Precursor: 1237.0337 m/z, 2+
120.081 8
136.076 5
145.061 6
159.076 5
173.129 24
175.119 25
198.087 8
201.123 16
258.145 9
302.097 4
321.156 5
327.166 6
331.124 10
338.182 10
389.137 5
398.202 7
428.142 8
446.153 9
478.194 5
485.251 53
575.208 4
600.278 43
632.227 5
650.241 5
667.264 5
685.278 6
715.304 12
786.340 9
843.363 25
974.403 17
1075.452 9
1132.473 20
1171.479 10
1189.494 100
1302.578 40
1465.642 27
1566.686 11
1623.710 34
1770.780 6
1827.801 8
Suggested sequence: SLGSADDGFGTYIGGTMGADDFYR
Reliability: high, 99%
Could also be: none
Modifications: none | Molecular formula: C107H153N27O39S | Theoretical neutral mass: 2472.0540 Da | Error: -0.5 ppm | Intensity explained: 90% | Cleavages seen: 19 of 23 | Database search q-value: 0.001 | Measured neutral mass: 2472.053 Da
Fragment matches:
- 120.081: immonium F
- 136.076: immonium Y
- 145.061: int GS
- 159.076: int SA
- 173.129: a2+
- 175.119: y1+
- 201.123: b2+
- 258.145: b3+
- 302.097: int ADD
- 321.156: y2-NH3+
- 327.166: b4-H2O+
- 331.124: int GSAD
- 338.182: y2+
- 398.202: b5-H2O+
- 485.251: y3+
- 600.278: y4+
- 685.278: b8-H2O+
- 715.304: y5+
- 786.340: y6+
- 843.363: y7+
- 974.403: y8+
- 1075.452: y9+
- 1132.473: y10+
- 1189.494: y11+
- 1302.578: y12+
- 1465.642: y13+
- 1566.686: y14+
- 1623.710: y15+
- 1770.780: y16+
- 1827.801: y17+

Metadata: The study covers Spodoptera frugiperda and Trichoplusia ni. Conditions of this sample: strain: Sf21; material: cells; extract: tryptic peptides, high pH reversed-phase prefractionated; method: MaxQuant Andromeda peak list, HCD FTMS. The sample was digested using trypsin. Peaks come from MaxQuant's processed lists, in which most multiply charged fragments are given as 1+.